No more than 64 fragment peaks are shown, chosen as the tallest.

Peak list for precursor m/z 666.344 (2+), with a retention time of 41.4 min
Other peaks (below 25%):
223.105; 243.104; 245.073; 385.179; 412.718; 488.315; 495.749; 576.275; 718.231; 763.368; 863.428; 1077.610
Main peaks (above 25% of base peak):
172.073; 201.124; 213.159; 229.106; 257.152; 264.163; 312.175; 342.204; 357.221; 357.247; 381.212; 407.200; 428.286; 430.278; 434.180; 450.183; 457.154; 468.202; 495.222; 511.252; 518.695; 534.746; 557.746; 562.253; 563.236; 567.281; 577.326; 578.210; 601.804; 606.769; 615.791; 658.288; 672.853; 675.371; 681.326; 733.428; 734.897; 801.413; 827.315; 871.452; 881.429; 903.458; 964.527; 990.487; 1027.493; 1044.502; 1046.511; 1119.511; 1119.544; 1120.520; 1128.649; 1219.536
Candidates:
1) LVESTNEMAPLK: 0.70
2) other: 0.30
Precursor neutral mass: 1330.673 Da
Labelled peaks:
m/z 213.159: b2
m/z 342.204: b3
m/z 357.247: y3
m/z 428.286: y4
m/z 495.749: y9²⁺
m/z 903.458: y8
m/z 990.487: y9
m/z 1119.544: y10

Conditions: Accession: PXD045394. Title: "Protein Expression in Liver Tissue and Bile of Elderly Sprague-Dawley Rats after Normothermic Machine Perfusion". The sample material stems from Rattus norvegicus. Experimental condition: strain: Sprague-Dawley; material: liver tissue. Digestion protease: trypsin. Analysis was carried out on impact II.